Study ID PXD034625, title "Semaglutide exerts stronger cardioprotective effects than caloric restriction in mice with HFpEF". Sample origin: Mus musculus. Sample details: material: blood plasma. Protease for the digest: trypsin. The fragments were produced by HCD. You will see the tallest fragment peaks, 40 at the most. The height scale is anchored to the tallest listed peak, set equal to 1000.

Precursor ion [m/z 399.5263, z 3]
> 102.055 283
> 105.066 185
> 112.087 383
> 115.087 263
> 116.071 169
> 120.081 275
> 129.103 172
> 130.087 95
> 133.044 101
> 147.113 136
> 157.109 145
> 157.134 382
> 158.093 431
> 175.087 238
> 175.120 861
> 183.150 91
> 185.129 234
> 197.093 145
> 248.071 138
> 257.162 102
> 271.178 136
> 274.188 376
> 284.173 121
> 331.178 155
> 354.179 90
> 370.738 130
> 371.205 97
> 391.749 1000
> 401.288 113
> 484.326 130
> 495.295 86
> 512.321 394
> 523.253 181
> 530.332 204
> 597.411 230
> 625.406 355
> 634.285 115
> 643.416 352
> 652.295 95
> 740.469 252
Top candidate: ALSC[+57.0215]LESSW[+15.9949]K - toss-up
Matched peaks:
> 102.055 283 imm(E)
> 105.066 185 unassigned
> 112.087 383 unassigned
> 115.087 263 unassigned
> 116.071 169 unassigned
> 120.081 275 unassigned
> 129.103 172 y1-H2O
> 130.087 95 y1-NH3
> 133.044 101 imm(C(cam))
> 147.113 136 y1
> 157.109 145 unassigned
> 157.134 382 a2
> 158.093 431 unassigned
> 175.087 238 unassigned
> 175.120 861 unassigned
> 183.150 91 unassigned
> 185.129 234 b2
> 197.093 145 unassigned
> 248.071 138 unassigned
> 257.162 102 unassigned
> 271.178 136 unassigned
> 274.188 376 unassigned
> 284.173 121 unassigned
> 331.178 155 y2-H2O
> 354.179 90 unassigned
> 370.738 130 unassigned
> 371.205 97 unassigned
> 391.749 1000 unassigned
> 401.288 113 unassigned
> 484.326 130 unassigned
> 495.295 86 unassigned
> 512.321 394 unassigned
> 523.253 181 y4
> 530.332 204 unassigned
> 597.411 230 unassigned
> 625.406 355 unassigned
> 634.285 115 y5-H2O
> 643.416 352 unassigned
> 652.295 95 y5
> 740.469 252 unassigned